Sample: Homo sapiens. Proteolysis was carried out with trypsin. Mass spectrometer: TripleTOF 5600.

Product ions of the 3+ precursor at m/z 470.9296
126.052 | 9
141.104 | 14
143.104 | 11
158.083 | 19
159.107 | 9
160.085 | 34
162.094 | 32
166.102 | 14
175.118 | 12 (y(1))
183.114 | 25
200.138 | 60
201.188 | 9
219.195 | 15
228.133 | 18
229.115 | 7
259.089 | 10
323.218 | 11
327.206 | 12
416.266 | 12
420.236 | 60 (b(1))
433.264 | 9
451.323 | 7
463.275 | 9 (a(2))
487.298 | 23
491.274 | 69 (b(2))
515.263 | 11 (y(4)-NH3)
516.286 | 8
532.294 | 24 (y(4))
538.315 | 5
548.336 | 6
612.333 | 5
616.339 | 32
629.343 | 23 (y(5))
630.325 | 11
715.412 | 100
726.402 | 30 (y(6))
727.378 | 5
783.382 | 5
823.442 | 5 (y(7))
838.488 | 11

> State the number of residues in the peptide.
10 amino acid residues.

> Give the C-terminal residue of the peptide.
Residue: arginine (R).

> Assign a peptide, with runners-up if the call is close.
* [iTRAQ8plex]-DAPPPPPPYR [0.99]

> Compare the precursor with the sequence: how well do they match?
The calculated m/z comes out at 470.9276, for an error of +4.2 ppm.

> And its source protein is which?
WAS/WASL-interacting protein family member 2 (WIPF2, Q8TF74), residues 338 to 347.

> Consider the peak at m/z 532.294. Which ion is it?
That's y(4) at m/z 532.294, in other words the last 4 residues (PPYR), charge 1+.

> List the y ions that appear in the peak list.
y1, y4, y5, y6 and y7.